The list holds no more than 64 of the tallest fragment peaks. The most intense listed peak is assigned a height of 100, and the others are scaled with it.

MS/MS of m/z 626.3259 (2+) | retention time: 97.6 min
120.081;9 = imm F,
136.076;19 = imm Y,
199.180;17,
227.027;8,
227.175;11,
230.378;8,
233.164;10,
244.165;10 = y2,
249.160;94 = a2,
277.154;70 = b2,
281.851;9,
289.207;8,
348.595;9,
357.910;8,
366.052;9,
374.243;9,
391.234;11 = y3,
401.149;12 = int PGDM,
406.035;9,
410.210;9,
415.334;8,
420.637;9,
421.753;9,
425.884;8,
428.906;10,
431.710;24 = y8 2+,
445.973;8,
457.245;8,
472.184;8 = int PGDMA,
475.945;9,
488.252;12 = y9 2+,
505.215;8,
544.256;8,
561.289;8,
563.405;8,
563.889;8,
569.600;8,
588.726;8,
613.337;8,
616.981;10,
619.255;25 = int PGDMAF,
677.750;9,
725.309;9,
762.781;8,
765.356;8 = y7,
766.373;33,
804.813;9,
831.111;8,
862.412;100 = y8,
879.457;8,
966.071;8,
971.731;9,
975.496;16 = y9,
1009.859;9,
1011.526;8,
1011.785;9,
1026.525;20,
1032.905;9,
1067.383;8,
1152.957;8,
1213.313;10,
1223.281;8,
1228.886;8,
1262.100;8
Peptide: LYIPGDMAFPK (prob. 99%)
Chemical formula: C60H90N12O15S; Matched intensity: 47%; Backbone bonds with an ion: 5 of 10; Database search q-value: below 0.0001; Source protein: peptidylprolyl isomerase (CHLRE_12g530300v5, A8IW09); Taxon: Chlamydomonas reinhardtii; Observed mass: 1250.637 Da; Order not fixed by the main ion series: L1-Y2, G5-A8, P10-K11

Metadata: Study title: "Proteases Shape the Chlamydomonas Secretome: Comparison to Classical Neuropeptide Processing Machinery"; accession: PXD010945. This one is from Chlamydomonas reinhardtii. Sample conditions: material: soluble secretome of mating gametes; extract: SDS-PAGE gel slice, tryptic digest. The digest was prepared with trypsin. The spectra were recorded on Orbitrap Fusion.